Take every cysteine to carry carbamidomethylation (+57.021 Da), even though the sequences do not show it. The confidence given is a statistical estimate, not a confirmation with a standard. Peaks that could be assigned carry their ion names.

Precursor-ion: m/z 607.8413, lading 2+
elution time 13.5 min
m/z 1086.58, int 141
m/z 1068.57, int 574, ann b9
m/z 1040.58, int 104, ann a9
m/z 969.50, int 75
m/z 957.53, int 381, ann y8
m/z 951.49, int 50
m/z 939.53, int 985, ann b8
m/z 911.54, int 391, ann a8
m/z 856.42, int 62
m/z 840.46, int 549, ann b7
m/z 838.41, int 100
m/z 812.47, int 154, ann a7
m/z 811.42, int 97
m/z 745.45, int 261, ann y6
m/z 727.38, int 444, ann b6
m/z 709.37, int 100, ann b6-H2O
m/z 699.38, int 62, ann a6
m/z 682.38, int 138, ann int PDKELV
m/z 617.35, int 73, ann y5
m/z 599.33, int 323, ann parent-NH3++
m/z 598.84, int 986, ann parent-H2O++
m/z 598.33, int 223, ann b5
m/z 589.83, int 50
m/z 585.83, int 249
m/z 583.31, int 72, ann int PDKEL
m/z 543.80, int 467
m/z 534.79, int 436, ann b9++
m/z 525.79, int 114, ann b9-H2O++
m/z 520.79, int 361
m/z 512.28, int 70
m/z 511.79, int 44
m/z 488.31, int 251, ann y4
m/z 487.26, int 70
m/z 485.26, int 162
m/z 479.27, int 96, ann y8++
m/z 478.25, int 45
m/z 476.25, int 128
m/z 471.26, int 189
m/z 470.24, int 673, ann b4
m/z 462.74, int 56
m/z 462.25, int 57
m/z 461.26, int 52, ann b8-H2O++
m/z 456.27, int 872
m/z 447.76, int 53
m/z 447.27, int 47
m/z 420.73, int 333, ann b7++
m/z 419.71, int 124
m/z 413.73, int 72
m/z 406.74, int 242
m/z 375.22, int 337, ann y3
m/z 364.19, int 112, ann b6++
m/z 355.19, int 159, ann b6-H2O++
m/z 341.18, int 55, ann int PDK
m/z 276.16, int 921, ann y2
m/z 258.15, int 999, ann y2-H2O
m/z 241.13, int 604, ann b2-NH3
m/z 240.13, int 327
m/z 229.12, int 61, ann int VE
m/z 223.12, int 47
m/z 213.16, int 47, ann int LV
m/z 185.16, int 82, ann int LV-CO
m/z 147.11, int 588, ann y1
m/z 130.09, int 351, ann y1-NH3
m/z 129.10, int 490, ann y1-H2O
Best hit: TRPDKELVEK (99%)
Explained intensity: 75%
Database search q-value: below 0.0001
Taxon: Pisum sativum
Measured neutral mass: 1213.668 Da
Order taken from the database: T1-R2, P3-D4

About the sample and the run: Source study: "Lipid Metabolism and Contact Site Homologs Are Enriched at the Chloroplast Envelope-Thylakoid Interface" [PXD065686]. This one is from Lathyrus oleraceus. The sample: material: chloroplast membrane fraction; extract: sucrose gradient membrane fraction, in-gel tryptic digest. Digestion was done with trypsin. The instrument in this experiment was Orbitrap Eclipse.